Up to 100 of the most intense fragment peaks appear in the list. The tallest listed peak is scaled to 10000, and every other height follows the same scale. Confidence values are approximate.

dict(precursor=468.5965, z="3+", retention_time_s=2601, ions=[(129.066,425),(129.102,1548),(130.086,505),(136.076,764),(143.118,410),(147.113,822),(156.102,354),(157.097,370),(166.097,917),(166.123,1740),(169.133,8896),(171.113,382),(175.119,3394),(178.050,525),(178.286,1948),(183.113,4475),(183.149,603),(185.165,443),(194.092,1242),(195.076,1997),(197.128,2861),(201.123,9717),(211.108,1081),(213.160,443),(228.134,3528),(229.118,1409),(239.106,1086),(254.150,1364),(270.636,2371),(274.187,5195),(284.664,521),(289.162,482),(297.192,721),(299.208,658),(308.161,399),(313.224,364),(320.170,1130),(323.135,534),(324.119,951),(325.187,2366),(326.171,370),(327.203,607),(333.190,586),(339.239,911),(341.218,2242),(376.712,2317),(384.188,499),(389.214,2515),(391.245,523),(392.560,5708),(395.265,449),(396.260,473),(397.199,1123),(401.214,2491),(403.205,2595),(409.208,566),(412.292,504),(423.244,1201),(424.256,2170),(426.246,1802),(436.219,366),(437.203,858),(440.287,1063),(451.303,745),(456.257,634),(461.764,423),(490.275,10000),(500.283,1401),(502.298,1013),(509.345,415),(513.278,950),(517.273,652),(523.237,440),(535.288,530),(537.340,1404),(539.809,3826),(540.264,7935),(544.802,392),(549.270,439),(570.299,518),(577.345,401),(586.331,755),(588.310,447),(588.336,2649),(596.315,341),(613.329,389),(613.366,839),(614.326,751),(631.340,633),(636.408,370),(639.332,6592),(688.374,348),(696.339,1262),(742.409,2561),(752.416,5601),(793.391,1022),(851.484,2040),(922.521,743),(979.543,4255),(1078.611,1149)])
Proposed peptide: EVPVGAVLVHNNR 99%
Modified residues: none
Matched intensity: 65%
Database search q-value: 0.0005
Species: Escherichia coli
Neutral mass: 1402.768 Da
Order not fixed by the main ion series: E1-V2
Fragment annotation: int(GA) 129.066 | int(VG-CO) 129.102 | int(AV-CO) 143.118 | int(VG) 157.097 | int(VP-CO) 169.133 | int(AV) 171.113 | y1 175.119 | int(VL-CO) 185.165 | int(VP) 197.128 | a2 201.123 | b2-H2O 211.108 | int(VL) 213.160 | int(VGA) 228.134 | b2 229.118 | int(PVG) 254.150 | y4 2+ 270.636 | y2 289.162 | b3-H2O 308.161 | y5 2+ 320.170 | int(PVGA) 325.187 | b3 326.171 | int(VGAV) 327.203 | int(GAVL) 341.218 | y6 2+ 376.712 | y11 3+ 392.560 | y3 403.205 | int(PVGAV) 424.256 | y7 2+ 426.246 | y8 2+ 461.764 | y9 2+ 490.275 | y4-NH3 523.237 | b6-H2O 535.288 | int(PVGAVL) 537.340 | y10 2+ 539.809 | y4 540.264 | y11 2+ 588.336 | y5 639.332 | y6 752.416 | y7 851.484 | y8 922.521 | y9 979.543 | y10 1078.611

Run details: In terms of species, the sample is from Escherichia coli. Sample conditions: run type: fraction series; strain: K12; material: affinity pull-down eluate from cell lysate; genotype: SPA-tagged rpoB; treatment: anti-FLAG pull-down, bait RpoB; extract: sulfo-SDA crosslinked tryptic peptides, peptide size exclusion fraction; fraction: SEC fraction 11. Enzymatic digestion was performed using trypsin. For these measurements the instrument was Orbitrap Fusion Lumos.